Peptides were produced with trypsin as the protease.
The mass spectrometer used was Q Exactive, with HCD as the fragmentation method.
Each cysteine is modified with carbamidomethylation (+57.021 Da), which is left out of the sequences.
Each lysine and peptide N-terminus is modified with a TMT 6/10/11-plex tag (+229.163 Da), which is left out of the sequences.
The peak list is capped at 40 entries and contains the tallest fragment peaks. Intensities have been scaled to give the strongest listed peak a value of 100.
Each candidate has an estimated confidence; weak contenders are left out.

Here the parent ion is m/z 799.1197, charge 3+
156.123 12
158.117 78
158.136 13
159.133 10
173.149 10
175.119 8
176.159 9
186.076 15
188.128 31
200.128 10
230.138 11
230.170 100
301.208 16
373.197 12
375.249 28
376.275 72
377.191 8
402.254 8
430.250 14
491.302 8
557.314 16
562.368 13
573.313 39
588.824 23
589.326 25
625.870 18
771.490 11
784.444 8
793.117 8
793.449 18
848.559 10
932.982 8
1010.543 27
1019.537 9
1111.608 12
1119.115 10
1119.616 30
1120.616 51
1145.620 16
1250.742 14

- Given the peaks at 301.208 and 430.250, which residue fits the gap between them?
  That is a gap of 129.042, so it matches glutamate (E) (residue mass 129.043).

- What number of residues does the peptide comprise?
  Residue count: 13.

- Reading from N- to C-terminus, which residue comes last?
  That is lysine (K).

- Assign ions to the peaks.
  376.275: y1
491.302: y2
848.559: y3
1250.742: y7
625.870: y7^2+
301.208: b1
430.250: b2
1145.620: b6
573.313: b6^2+
1010.543: b12^2+
402.254: a2
793.117: prec-H2O^3+
793.449: prec-NH3^3+
230.170: intact tag

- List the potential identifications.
  AENEKDATTEKN(deam)K (secure, 99%)

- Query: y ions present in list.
  y1, y2, y3 and y7.

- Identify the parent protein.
  Ryanodine receptor 1 (Ryr1, E9PZQ0), residues 1374 to 1386.

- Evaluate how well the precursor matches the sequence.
  By calculation the m/z is 799.1211, which means an error of -1.7 ppm.

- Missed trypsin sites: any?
  n = 2; after K5 and K11.